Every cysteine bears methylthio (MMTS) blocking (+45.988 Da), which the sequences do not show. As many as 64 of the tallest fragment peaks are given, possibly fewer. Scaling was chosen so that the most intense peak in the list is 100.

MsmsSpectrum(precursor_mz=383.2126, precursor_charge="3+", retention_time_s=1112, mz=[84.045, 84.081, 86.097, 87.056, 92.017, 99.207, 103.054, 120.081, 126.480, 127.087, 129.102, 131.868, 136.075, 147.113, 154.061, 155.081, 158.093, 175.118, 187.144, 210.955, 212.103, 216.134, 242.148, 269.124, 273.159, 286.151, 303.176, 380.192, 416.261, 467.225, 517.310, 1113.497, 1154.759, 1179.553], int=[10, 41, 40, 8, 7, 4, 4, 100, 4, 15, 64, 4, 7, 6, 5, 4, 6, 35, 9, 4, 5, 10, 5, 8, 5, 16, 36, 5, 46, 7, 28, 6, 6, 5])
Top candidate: SKGPNFTIQR - 0.98
PTMs: none; Chemical formula: C50H82N16O15; Calculated monoisotopic mass: 1146.6146 Da; Share of listed intensity explained: 75%; Cleavages seen: 6 of 9; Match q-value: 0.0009; Stretches of unproven order: S1-K2, P4-F6
Matched peaks: {"imm F": 120.081, "y3": 416.261, "imm K-NH3": 84.081, "imm L/I": 86.097, "y2": 303.176, "y1": 175.118, "y4": 517.310, "y2-NH3": 286.151, "internal-GP-CO": 127.087, "imm Q-NH3": 84.045, "b2": 216.134, "imm N": 87.056, "internal-GPN": 269.124, "b5-NH3": 467.225, "y1-NH3": 158.093, "internal-IQ": 242.148, "internal-PN": 212.103, "b3": 273.159, "internal-GP": 155.081}

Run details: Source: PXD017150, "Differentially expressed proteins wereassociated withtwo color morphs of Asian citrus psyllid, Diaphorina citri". Origin (species): Diaphorina citri. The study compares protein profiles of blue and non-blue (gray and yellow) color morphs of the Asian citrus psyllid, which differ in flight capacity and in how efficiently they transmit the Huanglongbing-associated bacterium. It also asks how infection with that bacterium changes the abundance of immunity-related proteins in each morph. Digest: trypsin. Data were collected on Q Exactive.